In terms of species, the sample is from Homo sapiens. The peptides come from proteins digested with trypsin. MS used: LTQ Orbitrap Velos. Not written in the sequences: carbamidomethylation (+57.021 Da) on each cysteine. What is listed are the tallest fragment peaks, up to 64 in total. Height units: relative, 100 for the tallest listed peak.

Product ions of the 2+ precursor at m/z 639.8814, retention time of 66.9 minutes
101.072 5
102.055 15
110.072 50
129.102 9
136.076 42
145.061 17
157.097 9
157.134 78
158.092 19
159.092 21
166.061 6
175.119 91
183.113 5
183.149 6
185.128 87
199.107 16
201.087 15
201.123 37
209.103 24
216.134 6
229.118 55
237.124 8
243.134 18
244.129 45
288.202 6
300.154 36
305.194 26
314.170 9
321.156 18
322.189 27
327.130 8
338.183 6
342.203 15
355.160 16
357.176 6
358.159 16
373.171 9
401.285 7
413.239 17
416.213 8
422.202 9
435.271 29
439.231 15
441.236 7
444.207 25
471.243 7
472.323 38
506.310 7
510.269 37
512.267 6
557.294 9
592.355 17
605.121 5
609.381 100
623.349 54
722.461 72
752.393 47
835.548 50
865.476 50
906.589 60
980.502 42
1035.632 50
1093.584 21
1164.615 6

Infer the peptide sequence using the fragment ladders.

Neutral mass 1277.748 Da (precursor m/z 639.8814, 2+).

y series, C-terminal residue first, counted from water plus a proton (19.018):
y1 175.119: +156.101 = R
y2 288.202: +113.083 = L/I
y3 401.285: +113.083 = L/I
y4 472.323: +71.038 = A
y5 609.381: +137.058 = H
y6 722.461: +113.080 = L/I
y7 835.548: +113.087 = L/I
y8 906.589: +71.041 = A
y9 1035.632: +129.043 = E
How far from the last y ion to MH+? 243.12 = a gap that may be D + K, or R + S (this step gives no order)

b ions in order from the N-terminus, measured from a proton (1.007):
b2 145.061: +144.054 = a gap that may be G + S (this step gives no order)
b3 244.129: +99.068 = V
b4 373.171: +129.042 = E
b5 444.207: +71.036 = A
b6 557.294: +113.087 = L/I

That gives [144.054 Da]VEALLHALLR; these steps do not settle the rest. Leu and Ile weigh the same, so both are written L.

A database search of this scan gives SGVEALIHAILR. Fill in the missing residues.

144.054: SG, 144.053 by calculation
Its calculated mass is 1277.746 Da, and the precursor gives 1277.748.

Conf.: near certain
Identified fragments:
- y5, 609.381
- y1, 175.119
- internal AL, 185.128
- internal AL-28, 157.134
- y6, 722.461
- y8, 906.589
- internal VE, 229.118
- y9, 1035.632
- imm H, 110.072
- y7, 835.548
- b3, 244.129
- y4, 472.323
- internal VE-28, 201.123
- internal VEA, 300.154
- internal ALIH, 435.271
- internal IHA, 322.189
- b5, 444.207
- internal HA, 209.103
- y1-17, 158.092
- internal VEAL, 413.239
- y5-17, 592.355
- b2, 145.061
- b4-18, 355.160
- internal EA, 201.087
- imm E, 102.055
- internal GV, 157.097
- internal EAL, 314.170
- internal GV-28, 129.102
- b4, 373.171
- b6, 557.294
- a5, 416.213
- y3, 401.285
- a3, 216.134
- y2, 288.202
- internal GVEA, 357.176